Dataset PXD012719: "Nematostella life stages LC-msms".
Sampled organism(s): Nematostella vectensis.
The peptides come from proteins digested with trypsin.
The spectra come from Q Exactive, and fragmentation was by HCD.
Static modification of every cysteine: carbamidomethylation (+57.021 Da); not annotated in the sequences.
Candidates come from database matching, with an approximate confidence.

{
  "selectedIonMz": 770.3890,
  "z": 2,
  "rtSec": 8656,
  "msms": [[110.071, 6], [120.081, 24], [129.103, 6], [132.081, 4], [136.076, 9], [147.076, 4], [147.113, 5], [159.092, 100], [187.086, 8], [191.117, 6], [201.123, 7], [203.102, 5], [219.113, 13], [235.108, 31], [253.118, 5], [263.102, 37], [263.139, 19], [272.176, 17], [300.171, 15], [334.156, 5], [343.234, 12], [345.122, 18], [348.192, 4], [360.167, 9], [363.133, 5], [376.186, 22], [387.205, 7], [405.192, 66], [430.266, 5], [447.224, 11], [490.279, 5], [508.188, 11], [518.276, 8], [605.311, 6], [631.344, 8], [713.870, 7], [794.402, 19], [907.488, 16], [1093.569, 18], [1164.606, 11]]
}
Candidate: DFLAWLYNSSPVK, 90%
Calculated monoisotopic mass: 1538.7769 Da
Precursor error: -8.8 ppm
Explained intensity: 63%
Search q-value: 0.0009
Precursor neutral mass: 1538.763 Da
Interpreted peaks:
147.11: y1
343.23: y3
430.27: y4
631.34: y6
794.40: y7
907.49: y8
1093.57: y9
1164.61: y10
263.10: b2
376.19: b3
447.22: b4
129.10: y1-H2O
235.11: a2
348.19: a3
272.18: int WL-CO
300.17: int WL
518.28: int FLAW
120.08: imm. F
136.08: imm. Y
159.09: imm. W